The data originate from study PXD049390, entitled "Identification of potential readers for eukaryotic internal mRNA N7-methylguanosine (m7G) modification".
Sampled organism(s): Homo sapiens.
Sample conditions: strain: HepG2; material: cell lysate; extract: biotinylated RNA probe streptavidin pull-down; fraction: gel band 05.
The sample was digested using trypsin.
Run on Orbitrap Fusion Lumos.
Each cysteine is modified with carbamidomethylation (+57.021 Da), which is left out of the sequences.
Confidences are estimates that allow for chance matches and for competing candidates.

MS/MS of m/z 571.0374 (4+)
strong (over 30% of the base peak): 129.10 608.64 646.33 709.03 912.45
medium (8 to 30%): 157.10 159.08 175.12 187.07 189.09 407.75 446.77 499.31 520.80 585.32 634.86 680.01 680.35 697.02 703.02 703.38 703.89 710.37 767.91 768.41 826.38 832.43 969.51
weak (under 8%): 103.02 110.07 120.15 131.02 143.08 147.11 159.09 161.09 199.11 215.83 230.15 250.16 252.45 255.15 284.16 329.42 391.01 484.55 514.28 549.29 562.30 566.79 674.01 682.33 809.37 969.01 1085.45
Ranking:
  GVSTLCEEHVEPETTLPARR: near certain, 99%
Modifications: only the fixed ones
Chemical formula: C95H157N29O34S
Monoisotopic mass: 2280.1168 Da
Protein's organism: Homo sapiens
Measured neutral mass: 2280.120 Da
Assigned peaks: 110.07: Imm-H, 129.10: a2+, 157.10: b2+, 161.09: int. ST-CO, 175.12: y1+, 189.09: int. ST, 250.16: y4++, 407.75: y7++, 499.31: y4+, 520.80: y9++, 566.79: precursor-NH3++++, 585.32: y10++, 608.64: y15+++, 634.86: y11++, 646.33: y16+++, 680.01: y17+++, 680.35: y17+++ 13C, 703.02: b19+++, 703.38: y12++, 709.03: y18+++, 767.91: y13++, 768.41: y13++ 13C, 826.38: b15-H2O++, 832.43: y14++, 912.45: y15++, 969.01: y16++, 969.51: y16++ 13C